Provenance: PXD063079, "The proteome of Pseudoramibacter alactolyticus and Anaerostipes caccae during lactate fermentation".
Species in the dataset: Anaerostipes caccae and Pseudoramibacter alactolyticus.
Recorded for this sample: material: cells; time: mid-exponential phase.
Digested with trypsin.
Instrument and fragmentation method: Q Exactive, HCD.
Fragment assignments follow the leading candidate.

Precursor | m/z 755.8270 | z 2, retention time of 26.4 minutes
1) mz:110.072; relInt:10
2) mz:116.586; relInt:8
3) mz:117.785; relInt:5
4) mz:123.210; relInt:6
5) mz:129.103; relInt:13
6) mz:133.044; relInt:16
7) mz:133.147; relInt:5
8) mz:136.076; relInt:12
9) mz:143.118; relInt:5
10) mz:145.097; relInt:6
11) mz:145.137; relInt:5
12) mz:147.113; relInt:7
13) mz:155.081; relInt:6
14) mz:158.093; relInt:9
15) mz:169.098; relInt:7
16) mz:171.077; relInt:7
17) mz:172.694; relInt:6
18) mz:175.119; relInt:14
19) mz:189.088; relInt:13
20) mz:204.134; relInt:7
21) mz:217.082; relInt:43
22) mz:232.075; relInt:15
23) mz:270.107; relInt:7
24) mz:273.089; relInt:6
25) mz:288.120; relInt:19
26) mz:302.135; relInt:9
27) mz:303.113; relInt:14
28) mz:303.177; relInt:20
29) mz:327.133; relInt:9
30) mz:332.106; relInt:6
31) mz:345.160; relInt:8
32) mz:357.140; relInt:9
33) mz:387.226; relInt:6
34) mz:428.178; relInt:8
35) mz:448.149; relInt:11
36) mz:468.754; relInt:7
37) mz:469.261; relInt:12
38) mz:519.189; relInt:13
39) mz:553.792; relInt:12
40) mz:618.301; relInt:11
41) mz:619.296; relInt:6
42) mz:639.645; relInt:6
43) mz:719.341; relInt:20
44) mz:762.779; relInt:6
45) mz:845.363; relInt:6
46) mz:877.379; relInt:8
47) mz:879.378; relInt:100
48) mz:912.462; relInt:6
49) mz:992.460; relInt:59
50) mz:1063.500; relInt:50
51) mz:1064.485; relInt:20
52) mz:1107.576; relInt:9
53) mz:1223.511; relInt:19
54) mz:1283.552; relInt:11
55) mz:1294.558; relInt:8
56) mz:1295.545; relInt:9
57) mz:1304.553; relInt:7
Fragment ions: 133.044: C(cam) immonium | 158.093: y1-NH3 | 175.119: y1 | 189.088: a2 | 217.082: b2 | 232.075: int(AC[+57.0215]) | 270.107: b3-H2O | 288.120: b3 | 303.113: int(AC[+57.0215]A) | 303.177: y2 | 345.160: int(C[+57.0215]AI) | 448.149: b4 | 519.189: b5 | 618.301: y4 | 719.341: y5 | 879.378: y6 | 992.460: y7 | 1063.500: y8 | 1223.511: y9 | 1294.558: y10
Suggested sequence: TDAC[+57.0215]AIC[+57.0215]TWEQR
P(correct): 0.99
Molecular formula: C61H95N19O22S2
Calculated monoisotopic mass: 1509.6340 Da
Mass error: +3.6 ppm
Protein: Chlorophyll synthesis pathway protein BchC (ANACAC_02666, B0MGF5)
Protein positions: 35-46
Protein's organism: Anaerostipes caccae
Measured neutral mass: 1509.639 Da